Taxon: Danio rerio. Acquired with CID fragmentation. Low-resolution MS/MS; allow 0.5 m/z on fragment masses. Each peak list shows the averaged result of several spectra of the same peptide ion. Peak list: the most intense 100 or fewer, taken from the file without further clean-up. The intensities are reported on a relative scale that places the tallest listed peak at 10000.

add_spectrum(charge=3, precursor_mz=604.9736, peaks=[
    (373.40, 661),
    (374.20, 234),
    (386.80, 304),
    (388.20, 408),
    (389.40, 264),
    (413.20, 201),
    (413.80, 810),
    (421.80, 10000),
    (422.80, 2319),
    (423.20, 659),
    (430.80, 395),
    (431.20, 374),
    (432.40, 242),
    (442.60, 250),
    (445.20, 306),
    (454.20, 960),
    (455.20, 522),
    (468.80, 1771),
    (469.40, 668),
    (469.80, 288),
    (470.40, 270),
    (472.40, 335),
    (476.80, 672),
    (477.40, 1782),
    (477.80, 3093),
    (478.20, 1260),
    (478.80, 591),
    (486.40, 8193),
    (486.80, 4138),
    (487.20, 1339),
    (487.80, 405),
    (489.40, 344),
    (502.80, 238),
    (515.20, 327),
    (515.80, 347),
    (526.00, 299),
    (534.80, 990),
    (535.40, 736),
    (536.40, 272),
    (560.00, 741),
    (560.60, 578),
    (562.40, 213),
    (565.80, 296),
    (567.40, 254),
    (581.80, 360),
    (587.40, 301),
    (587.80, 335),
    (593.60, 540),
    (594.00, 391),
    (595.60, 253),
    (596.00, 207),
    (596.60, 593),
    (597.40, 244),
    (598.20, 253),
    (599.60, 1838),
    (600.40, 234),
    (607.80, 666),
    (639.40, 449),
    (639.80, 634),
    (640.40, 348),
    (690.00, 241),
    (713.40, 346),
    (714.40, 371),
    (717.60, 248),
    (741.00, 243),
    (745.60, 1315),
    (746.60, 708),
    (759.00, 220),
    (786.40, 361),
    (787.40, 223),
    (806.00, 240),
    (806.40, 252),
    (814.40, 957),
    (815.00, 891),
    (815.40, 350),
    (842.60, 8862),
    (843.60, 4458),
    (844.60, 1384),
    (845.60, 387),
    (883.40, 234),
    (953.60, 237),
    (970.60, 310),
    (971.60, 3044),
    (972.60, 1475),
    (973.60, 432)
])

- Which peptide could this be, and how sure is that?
  GQM(+15.99)RPDAAQPPIFGPSK
Conf.: 99%

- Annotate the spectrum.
  421.80 y8^2, 489.40 b4, 534.80 b10^2, 535.40 y5, 536.40 y5 isotope, 745.60 y7, 746.60 y7 isotope, 814.40 y15^2, 842.60 y8, 843.60 y8 isotope, 970.60 y9, 971.60 b9, 972.60 b9 isotope

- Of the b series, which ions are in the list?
  b4, b9 and b10.

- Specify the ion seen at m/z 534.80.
  Ion: b10^2. m/z: 534.80. Corresponds to the first 10 residues (GQMRPDAAQP), charge 2+.

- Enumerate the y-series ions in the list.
  y5, y7, y8, y9 and y15.